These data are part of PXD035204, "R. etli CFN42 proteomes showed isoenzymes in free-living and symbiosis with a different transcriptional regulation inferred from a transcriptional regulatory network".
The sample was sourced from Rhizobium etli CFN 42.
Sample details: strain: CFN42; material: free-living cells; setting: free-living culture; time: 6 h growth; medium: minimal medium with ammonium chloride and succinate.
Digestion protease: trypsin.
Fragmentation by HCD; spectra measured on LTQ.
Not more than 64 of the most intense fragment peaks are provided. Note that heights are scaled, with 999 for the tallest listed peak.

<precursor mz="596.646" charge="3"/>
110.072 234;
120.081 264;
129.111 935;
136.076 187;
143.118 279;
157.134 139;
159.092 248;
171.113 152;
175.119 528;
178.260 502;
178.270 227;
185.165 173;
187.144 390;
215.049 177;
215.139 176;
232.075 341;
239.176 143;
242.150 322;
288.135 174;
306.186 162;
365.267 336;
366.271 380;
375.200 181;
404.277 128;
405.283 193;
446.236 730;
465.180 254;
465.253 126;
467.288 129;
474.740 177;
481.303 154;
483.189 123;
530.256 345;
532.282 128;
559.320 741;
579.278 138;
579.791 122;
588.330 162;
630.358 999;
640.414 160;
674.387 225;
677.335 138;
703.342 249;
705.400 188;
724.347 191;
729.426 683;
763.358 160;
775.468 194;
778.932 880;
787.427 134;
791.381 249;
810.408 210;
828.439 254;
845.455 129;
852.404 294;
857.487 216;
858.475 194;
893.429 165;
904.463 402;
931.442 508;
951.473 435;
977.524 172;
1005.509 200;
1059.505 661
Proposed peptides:
- AC[+57.0215]FLRDPAQVAIAAER, probability 99%
Mods: carbamidomethylation on C2 | Calculated monoisotopic mass: 1786.9148 Da | Cleavages seen: 10 of 15 | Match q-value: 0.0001 | Organism: Rhizobium etli
Matched peaks:
175.119: y1
375.200: y3
446.236: y4
559.320: y5
630.358: y6
729.426: y7
857.487: y8
705.400: y13^2
778.932: y14^2
232.075: b2
763.358: b6
931.442: b8
1059.505: b9
530.256: b9^2
579.791: b10^2
143.118: int(VA-CO)
171.113: int(VA)
120.081: immonium F